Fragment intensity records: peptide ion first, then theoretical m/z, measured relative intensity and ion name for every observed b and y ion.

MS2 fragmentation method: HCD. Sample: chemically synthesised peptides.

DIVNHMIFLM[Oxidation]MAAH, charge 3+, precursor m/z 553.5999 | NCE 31
(156.077,100) <y1>,
(227.114,31) <y2>,
(229.118,28) <b2>,
(288.617,4) <y5^2>,
(290.148,2) <b5^2>,
(298.151,21) <y3>,
(328.187,2) <b3>,
(345.159,11) <y6^2>,
(355.668,2) <b6^2>,
(412.210,1) <b7^2>,
(418.693,5) <y7^2>,
(429.191,37) <y4>,
(442.230,1) <b4>,
(576.227,48) <y5>,
(579.289,23) <b5>,
(609.285,15) <y10^2>,
(666.307,10) <y11^2>,
(689.311,27) <y6>,
(710.329,43) <b6>,
(715.841,24) <y12^2>,
(716.843,6) <b12^2>,
(772.383,10) <y13^2>,
(823.413,42) <b7>,
(836.379,20) <y7>,
(949.463,10) <y8>,
(970.482,30) <b8>,
(1080.504,7) <y9>,
(1083.566,6) <b9>,
(1230.601,2) <b10>

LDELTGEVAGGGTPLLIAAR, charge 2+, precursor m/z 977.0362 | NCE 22
(175.119,12) <y1>,
(229.118,3) <b2>,
(246.156,15) <y2>,
(317.193,39) <y3>,
(358.161,19) <b3>,
(430.277,18) <y4>,
(471.245,12) <b4>,
(543.361,10) <y5>,
(572.293,15) <b5>,
(629.314,8) <b6>,
(741.917,6) <y16^2>,
(753.498,42) <y7>,
(758.357,29) <b7>,
(798.459,6) <y17^2>,
(854.546,9) <y8>,
(857.425,65) <b8>,
(862.981,5) <y18^2>,
(911.567,19) <y9>,
(928.462,47) <b9>,
(985.484,17) <b10>,
(1025.610,100) <y11>,
(1042.505,8) <b11>,
(1096.647,100) <y12>,
(1099.527,5) <b12>,
(1195.716,37) <y13>,
(1200.574,14) <b13>,
(1324.758,7) <y14>,
(1381.780,22) <y15>,
(1482.828,12) <y16>,
(1523.795,3) <b16>,
(1636.879,6) <b17>

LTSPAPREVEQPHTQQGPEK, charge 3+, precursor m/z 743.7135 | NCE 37
(147.113,55) <y1>,
(215.139,38) <b2>,
(276.155,9) <y2>,
(373.208,32) <y3>,
(430.230,71) <y4>,
(462.730,17) <y8^2>,
(511.257,44) <y9^2>,
(558.288,20) <y5>,
(686.347,34) <y6>,
(721.873,11) <b13^2>,
(772.397,17) <b14^2>,
(787.394,100) <y7>,
(836.426,16) <b15^2>,
(880.440,21) <y15^2>,
(900.455,20) <b16^2>,
(915.958,9) <y16^2>,
(924.453,41) <y8>,
(928.966,25) <b17^2>,
(964.485,65) <y17^2>,
(977.492,17) <b18^2>,
(1008.001,85) <y18^2>,
(1021.506,85) <y9>,
(1042.014,8) <b19^2>,
(1058.525,50) <y19^2>,
(1080.568,67) <b10>,
(1208.627,87) <b11>

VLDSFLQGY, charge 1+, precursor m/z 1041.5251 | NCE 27
(182.081,7) <y1>,
(213.160,11) <b2>,
(239.103,1) <y2>,
(328.187,20) <b3>,
(367.161,31) <y3>,
(415.219,21) <b4>,
(480.245,28) <y4>,
(562.287,100) <b5>,
(627.314,9) <y5>,
(675.371,56) <b6>,
(714.346,5) <y6>,
(803.430,36) <b7>,
(829.373,2) <y7>,
(860.451,20) <b8>,
(942.457,1) <y8>

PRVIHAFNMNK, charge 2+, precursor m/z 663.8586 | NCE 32
(147.113,31) <y1>,
(254.161,13) <b2>,
(261.156,37) <y2>,
(302.190,20) <b5^2>,
(337.708,29) <b6^2>,
(353.230,7) <b3>,
(392.196,17) <y3>,
(411.243,17) <b7^2>,
(466.314,20) <b4>,
(468.264,100) <b8^2>,
(506.239,17) <y4>,
(533.784,21) <b9^2>,
(590.806,26) <b10^2>,
(603.373,37) <b5>,
(615.332,3) <y10^2>,
(653.308,10) <y5>,
(674.410,29) <b6>,
(724.345,14) <y6>,
(821.478,23) <b7>,
(861.404,8) <y7>,
(935.521,27) <b8>,
(974.488,3) <y8>,
(1066.562,16) <b9>,
(1073.556,4) <y9>,
(1180.604,11) <b10>

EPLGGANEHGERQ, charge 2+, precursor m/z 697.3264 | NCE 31
(147.076,6) <y1>,
(227.103,13) <b2>,
(303.178,28) <y2>,
(340.187,5) <b3>,
(397.208,5) <b4>,
(432.220,13) <y3>,
(435.197,10) <y7^2>,
(454.230,3) <b5>,
(470.715,12) <y8^2>,
(489.242,100) <y4>,
(499.226,25) <y9^2>,
(525.267,4) <b6>,
(527.737,83) <y10^2>,
(584.279,57) <y11^2>,
(624.292,47) <b12^2>,
(626.300,81) <y5>,
(632.805,91) <y12^2>,
(639.310,3) <b7>,
(755.343,32) <y6>,
(768.352,3) <b8>,
(869.386,56) <y7>,
(905.411,9) <b9>,
(940.423,26) <y8>,
(962.433,4) <b10>,
(997.445,36) <y9>,
(1054.466,87) <y10>,
(1091.475,3) <b11>,
(1167.550,34) <y11>

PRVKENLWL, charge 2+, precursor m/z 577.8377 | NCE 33
(132.102,6) <y1>,
(254.161,20) <b2>,
(318.181,38) <y2>,
(353.230,7) <b3>,
(362.709,12) <b6^2>,
(401.727,4) <y6^2>,
(419.251,43) <b7^2>,
(481.325,12) <b4>,
(512.290,47) <b8^2>,
(545.308,3) <y4>,
(610.367,15) <b5>,
(724.410,51) <b6>,
(837.494,100) <b7>,
(1023.573,6) <b8>

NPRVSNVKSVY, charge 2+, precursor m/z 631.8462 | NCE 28
(182.081,41) <y1>,
(281.150,9) <y2>,
(368.182,5) <y3>,
(384.212,5) <b7^2>,
(448.259,16) <b8^2>,
(491.775,91) <b9^2>,
(496.277,17) <y4>,
(541.309,79) <b10^2>,
(595.345,6) <y5>,
(668.347,20) <b6>,
(767.416,100) <b7>,
(895.511,60) <b8>,
(982.543,11) <b9>

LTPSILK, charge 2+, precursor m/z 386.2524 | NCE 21
(147.113,1) <y1>,
(215.139,36) <b2>,
(260.197,2) <y2>,
(279.186,39) <y5^2>,
(329.710,1) <y6^2>,
(373.281,1) <y3>,
(399.224,1) <b4>,
(460.313,2) <y4>,
(512.308,1) <b5>,
(557.366,100) <y5>,
(625.392,1) <b6>,
(658.413,6) <y6>

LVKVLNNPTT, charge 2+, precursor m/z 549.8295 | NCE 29
(120.066,15) <y1>,
(213.160,36) <b2>,
(221.113,10) <y2>,
(318.166,100) <y3>,
(341.255,15) <b3>,
(391.250,10) <b7^2>,
(432.209,14) <y4>,
(439.777,5) <b8^2>,
(440.323,27) <b4>,
(443.753,5) <y8^2>,
(490.300,8) <b9^2>,
(546.252,8) <y5>,
(553.407,17) <b5>,
(659.336,9) <y6>,
(667.450,15) <b6>,
(758.404,10) <y7>,
(781.493,42) <b7>,
(886.499,54) <y8>,
(979.594,3) <b9>,
(985.568,8) <y9>

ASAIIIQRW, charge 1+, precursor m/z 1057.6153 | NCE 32
(205.097,5) <y1>,
(230.114,14) <b3>,
(343.198,100) <b4>,
(361.198,10) <y2>,
(456.282,90) <b5>,
(489.257,12) <y3>,
(569.366,17) <b6>,
(602.341,5) <y4>,
(697.424,5) <b7>,
(828.509,5) <y6>,
(853.525,51) <b8>,
(899.546,6) <y7>

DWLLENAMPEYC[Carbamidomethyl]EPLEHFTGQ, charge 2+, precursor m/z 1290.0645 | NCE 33
(147.076,11) <y1>,
(302.114,100) <b2>,
(415.198,70) <b3>,
(528.282,14) <b4>,
(589.273,20) <y5>,
(657.324,10) <b5>,
(718.315,11) <y6>,
(842.404,54) <b7>,
(928.452,59) <y8>,
(1057.495,7) <y9>,
(1606.684,18) <y13>